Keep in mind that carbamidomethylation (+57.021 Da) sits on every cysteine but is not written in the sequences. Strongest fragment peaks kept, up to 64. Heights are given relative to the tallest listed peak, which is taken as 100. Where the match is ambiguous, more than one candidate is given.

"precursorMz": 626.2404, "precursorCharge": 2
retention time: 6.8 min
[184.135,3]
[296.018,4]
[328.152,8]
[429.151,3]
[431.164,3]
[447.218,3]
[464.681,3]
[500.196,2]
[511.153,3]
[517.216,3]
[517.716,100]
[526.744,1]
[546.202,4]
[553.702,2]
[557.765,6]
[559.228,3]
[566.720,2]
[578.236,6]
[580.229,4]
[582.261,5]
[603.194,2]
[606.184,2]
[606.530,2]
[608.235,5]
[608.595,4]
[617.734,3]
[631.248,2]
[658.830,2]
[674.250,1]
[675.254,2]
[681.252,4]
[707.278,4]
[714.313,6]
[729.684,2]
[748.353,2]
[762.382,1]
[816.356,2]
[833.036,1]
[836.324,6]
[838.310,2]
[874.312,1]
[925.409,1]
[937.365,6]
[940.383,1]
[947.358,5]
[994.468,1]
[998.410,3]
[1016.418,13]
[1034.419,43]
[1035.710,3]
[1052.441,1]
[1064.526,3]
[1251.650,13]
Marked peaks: 328.15 [PTE internal] | 517.72 [y9++] | 578.24 [y5] | 617.73 [precursor-NH3++] | 674.25 [b6] | 707.28 [y6] | 836.32 [y7] | 937.37 [y8] | 1016.42 [y9-H2O] | 1034.42 [y9]
ID: GCPTEEGCGER
Posterior probability: 99%
Modified residues: only the fixed ones | Precursor error: +0.5 ppm | Explained intensity: 60% | Backbone bonds with an ion: 5 of 10 | Taxon: Homo sapiens | Precursor neutral mass: 1250.466 Da | Order not shown by the fragments: G1-C2, G7-R11

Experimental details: The biological source of the sample is Homo sapiens. Digestion protease: trypsin. Which instrument? maXis.